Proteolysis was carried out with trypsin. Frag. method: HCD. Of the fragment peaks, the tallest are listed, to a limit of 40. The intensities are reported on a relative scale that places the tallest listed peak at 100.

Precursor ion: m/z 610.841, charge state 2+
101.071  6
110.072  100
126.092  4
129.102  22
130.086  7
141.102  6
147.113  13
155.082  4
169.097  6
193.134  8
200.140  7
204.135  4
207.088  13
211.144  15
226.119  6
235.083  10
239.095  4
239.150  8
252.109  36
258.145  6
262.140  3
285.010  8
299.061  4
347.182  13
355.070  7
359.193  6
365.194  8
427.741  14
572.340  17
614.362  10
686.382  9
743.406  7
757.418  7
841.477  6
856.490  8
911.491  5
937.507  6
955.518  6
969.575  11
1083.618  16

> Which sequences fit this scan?
1. HNLIEVRPDK: 99%

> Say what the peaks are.
110.072 -> imm H; 129.102 -> y1-H2O; 130.086 -> y1-NH3; 147.113 -> y1; 235.083 -> b2-NH3; 252.109 -> b2; 262.140 -> y2; 347.182 -> b3-H2O; 359.193 -> y3; 365.194 -> b3; 614.362 -> y5; 743.406 -> y6; 856.490 -> y7; 969.575 -> y8; 1083.618 -> y9